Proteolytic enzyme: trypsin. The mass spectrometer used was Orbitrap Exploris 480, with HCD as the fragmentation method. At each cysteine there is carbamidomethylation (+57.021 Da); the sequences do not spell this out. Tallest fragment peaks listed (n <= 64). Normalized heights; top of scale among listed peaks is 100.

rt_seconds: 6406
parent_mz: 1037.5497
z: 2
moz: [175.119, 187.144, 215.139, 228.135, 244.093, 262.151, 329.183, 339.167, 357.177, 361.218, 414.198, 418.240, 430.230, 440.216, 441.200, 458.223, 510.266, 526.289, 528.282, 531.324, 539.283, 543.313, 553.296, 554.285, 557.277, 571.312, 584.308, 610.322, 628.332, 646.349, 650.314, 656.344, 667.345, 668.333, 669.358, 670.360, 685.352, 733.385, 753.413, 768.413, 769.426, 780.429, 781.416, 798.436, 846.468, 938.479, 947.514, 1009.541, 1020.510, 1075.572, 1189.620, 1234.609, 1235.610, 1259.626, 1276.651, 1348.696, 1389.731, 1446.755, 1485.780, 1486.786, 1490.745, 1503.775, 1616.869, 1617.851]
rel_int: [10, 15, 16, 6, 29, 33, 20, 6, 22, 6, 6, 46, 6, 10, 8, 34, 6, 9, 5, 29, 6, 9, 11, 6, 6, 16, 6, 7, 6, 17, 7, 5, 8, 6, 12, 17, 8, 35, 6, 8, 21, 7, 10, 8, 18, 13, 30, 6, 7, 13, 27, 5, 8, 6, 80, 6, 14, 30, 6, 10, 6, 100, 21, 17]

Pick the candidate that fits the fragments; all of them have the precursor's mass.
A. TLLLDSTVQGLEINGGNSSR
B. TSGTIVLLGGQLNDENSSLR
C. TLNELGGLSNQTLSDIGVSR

C, TLNELGGLSNQTLSDIGVSR. Per candidate, the matched b and y ions number 3 for A, 1 for B and 23 for C.

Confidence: 90%
Ions assigned: y1 at 175.119 | y2 at 262.151 | y3 at 361.218 | y4 at 418.240 | y5 at 531.324 | y6 at 646.349 | y7 at 733.385 | y8 at 846.468 | y9 at 947.514 | y10 at 1075.572 | y11 at 1189.620 | y12 at 1276.651 | y13 at 1389.731 | y14 at 1446.755 | y15 at 1503.775 | y16 at 1616.869 | b2 at 215.139 | b3 at 329.183 | b4 at 458.223 | b5 at 571.312 | b6 at 628.332 | b7 at 685.352 | b8 at 798.436 | y12-NH3 at 1259.626 | y15-H2O at 1485.780 | b4-H2O at 440.216 | b4-NH3 at 441.200 | b5-H2O at 553.296 | b5-NH3 at 554.285 | b6-H2O at 610.322 | b7-H2O at 667.345 | b7-NH3 at 668.333 | b8-H2O at 780.429 | b8-NH3 at 781.416 | a2 at 187.144 | a4 at 430.230 | a5 at 543.313 | int. LN at 228.135 | int. NE at 244.093 | int. LNE-H2O at 339.167 | int. LNE at 357.177 | int. NELG at 414.198